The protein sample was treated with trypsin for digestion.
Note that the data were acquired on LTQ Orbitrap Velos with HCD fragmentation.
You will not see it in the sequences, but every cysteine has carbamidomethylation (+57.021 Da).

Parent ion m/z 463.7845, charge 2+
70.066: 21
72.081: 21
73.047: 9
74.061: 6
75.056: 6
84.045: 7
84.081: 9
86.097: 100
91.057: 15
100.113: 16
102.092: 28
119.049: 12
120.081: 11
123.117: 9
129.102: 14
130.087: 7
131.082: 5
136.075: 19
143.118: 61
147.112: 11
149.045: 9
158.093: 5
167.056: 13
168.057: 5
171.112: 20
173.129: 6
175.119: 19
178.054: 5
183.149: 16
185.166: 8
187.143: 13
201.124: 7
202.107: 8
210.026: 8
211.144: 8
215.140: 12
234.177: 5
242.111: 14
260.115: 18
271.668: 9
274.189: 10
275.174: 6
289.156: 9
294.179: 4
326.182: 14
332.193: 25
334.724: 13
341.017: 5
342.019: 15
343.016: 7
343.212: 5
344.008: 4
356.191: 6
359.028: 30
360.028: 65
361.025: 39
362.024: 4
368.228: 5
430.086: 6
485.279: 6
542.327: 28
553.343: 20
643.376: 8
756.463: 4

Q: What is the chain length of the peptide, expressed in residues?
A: Length: 10 residues.

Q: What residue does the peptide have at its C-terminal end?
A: It is lysine (K).

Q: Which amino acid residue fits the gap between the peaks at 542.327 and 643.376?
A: Gap of 101.049 observed, consistent with residue mass 101.048 for threonine (T).

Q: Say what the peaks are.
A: 147.112 = y1 +K | 275.174 = y3 +GA | 332.193 = y4 +G | 542.327 = y6 +PI | 271.668 = y6++ | 643.376 = y7 +T | 756.463 = y8 +I | 171.112 = b2 +GI | 129.102 = y1-H2O | 130.087 = y1-NH3 | 201.124 = y2-NH3 | 143.118 = a2 | 70.066 = imm(P) | 74.061 = imm(T) | 84.081 = imm(K-NH3) | 86.097 = imm(L/I)

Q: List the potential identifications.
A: GIITPIGGAK [very likely]

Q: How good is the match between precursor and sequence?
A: Since the calculated m/z is 463.7871, the error works out to -5.6 ppm.